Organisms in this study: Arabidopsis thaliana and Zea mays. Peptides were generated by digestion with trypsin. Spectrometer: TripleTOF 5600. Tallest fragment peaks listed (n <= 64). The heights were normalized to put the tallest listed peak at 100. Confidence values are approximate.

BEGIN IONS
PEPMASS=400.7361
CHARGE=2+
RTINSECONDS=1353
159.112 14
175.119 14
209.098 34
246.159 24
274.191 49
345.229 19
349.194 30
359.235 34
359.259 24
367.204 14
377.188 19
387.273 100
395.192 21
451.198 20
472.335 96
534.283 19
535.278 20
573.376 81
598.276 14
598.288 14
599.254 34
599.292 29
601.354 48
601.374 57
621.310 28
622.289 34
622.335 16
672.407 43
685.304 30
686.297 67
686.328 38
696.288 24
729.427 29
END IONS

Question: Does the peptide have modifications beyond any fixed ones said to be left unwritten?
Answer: No reportable modification.

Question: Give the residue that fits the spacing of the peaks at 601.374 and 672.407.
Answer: The peaks are 71.033 apart, matching alanine (A) with residue mass 71.037.

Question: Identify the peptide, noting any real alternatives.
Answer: {"AGAELLAR": "99%"}

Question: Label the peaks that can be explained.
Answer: {"y_1": 175.119, "y_2": 246.159, "y_3": 359.235, "y_4": 472.335, "y_5": 601.374, "y_6": 672.407, "y_7": 729.427}

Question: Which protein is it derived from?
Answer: Myosin heavy chain-related (ZEAMMB73_Zm00001d047834, A0A1D6PDV0, Zea mays), residues 61 to 68; number of other genes with the same peptide: 3.

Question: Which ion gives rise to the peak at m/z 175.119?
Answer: Peak m/z 175.119 -> y_1: the last residue (R), charge 1+.

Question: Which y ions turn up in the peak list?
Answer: y1, y2, y3, y4, y5, y6 and y7.

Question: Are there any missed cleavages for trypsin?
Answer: The peptide contains none.